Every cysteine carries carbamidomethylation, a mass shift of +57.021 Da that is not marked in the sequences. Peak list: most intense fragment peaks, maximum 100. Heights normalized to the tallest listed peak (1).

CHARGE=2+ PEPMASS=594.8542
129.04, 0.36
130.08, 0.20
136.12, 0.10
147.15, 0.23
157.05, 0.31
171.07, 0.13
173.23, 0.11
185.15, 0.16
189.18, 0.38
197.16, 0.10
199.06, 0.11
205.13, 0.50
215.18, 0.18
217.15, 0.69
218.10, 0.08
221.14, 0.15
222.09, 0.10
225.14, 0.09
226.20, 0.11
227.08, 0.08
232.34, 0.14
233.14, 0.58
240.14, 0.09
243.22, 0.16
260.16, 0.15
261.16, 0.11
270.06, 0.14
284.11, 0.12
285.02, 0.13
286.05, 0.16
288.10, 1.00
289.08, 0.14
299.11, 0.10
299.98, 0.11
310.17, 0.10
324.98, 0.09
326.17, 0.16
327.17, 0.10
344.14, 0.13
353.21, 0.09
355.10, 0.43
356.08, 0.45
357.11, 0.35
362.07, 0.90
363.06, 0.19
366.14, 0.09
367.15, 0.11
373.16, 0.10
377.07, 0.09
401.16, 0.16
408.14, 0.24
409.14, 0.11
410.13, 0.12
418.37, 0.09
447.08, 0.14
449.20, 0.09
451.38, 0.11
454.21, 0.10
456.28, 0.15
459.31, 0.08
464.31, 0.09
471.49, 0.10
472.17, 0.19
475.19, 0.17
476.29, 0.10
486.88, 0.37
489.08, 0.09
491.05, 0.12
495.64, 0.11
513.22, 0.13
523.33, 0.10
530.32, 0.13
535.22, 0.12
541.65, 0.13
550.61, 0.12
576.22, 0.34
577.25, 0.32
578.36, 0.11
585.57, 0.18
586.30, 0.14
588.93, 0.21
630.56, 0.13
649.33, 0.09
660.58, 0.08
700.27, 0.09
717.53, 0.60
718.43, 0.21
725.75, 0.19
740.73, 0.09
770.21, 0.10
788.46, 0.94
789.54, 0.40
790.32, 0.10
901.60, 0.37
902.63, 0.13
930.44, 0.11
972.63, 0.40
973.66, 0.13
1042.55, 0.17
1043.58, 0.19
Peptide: SEALASTRILK - 99%
Monoisotopic mass: 1187.6874 Da | Bond coverage: 6 of 10 | From protein: Golgi-associated plant pathogenesis-related protein 1 (GLIPR2, A0A5G2QSD6) | Protein positions: 92-102 | Taxon: Sus scrofa | Termini: one end was not made by the enzyme
Peak assignments: 129.04 (y1-18), 147.15 (y1), 189.18 (a2), 199.06 (b2-18), 217.15 (b2), 243.22 (y2-17), 260.16 (a3 or y2), 270.06 (b3-18), 288.10 (b3), 373.16 (y3 or a4), 401.16 (b4), 454.21 (b5-18), 472.17 (b5), 486.88 (y9^2), 630.56 (y5), 717.53 (y6), 718.43 (y6 M+1), 788.46 (y7), 789.54 (y7 M+1), 901.60 (y8), 902.63 (y8 M+1), 972.63 (y9), 973.66 (y9 M+1), 1042.55 (b10)

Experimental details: Sample: Sus scrofa domesticus. Enzymatic digestion was performed using trypsin. Spectra were acquired by HCD fragmentation. Fragments were measured at unit resolution, so match them within 0.5 m/z.